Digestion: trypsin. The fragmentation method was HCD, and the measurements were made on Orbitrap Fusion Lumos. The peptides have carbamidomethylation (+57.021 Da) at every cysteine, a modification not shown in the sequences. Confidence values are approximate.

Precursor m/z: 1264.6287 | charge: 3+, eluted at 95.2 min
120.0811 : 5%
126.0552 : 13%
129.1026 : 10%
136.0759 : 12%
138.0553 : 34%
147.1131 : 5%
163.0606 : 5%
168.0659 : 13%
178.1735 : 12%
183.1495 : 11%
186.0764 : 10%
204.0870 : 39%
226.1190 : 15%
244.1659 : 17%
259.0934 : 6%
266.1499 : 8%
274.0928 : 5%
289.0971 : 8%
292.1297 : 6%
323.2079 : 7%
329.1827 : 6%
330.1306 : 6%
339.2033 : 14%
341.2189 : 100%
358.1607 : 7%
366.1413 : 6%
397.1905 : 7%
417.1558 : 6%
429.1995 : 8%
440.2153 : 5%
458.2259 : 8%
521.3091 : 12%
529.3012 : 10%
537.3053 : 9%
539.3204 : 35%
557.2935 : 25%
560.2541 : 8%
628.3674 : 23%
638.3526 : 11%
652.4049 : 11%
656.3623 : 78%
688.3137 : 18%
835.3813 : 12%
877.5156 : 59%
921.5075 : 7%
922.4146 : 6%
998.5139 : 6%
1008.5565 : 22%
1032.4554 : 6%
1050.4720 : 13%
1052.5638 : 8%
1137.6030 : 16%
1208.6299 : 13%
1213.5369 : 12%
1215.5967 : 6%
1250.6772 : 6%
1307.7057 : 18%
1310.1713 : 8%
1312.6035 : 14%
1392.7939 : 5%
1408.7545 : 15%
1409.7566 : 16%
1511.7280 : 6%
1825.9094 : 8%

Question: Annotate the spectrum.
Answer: 147.1131 (y1), 244.1659 (y2), 341.2189 (y3), 539.3204 (y5), 652.4049 (y6), 877.5156 (y8), 1008.5565 (y9), 1137.6030 (y10), 1250.6772 (y11), 1307.7057 (y12), 1408.7545 (y13), 329.1827 (b3), 458.2259 (b4), 557.2935 (b5), 656.3623 (b6), 921.5075 (b9), 129.1026 (y1-H2O), 323.2079 (y3-H2O), 521.3091 (y5-H2O), 440.2153 (b4-H2O), 638.3526 (b6-H2O), 529.3012 (a5), 628.3674 (a6), 226.1190 (internal PQ), 259.0934 (internal EE), 266.1499 (internal PPA), 289.0971 (internal CQ), 292.1297 (internal YQ), 330.1306 (internal AEE), 339.2033 (internal PQL), 358.1607 (internal EEV), 397.1905 (internal PPAM), 417.1558 (internal CQQ), 429.1995 (internal AEEV), 537.3053 (internal PQLPT), 560.2541 (internal PPAMY), 688.3137 (internal PPAMYQ), 120.0811 (imm. F), 136.0759 (imm. Y), 1409.7566 (y13 iso1)

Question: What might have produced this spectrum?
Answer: KAEEVVPPAMYQFSQYVCQQTGLEMPQLPTPPK (confident, 99%)

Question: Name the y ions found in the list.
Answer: y1, y2, y3, y5, y6, y8, y9, y10, y11, y12 and y13.

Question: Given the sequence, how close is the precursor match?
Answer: We calculate m/z 1264.6209, so the error is +6.2 ppm.

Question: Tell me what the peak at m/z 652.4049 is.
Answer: Assignment for m/z 652.4049: y6, i.e. the last 6 residues (LPTPPK), charge 1+.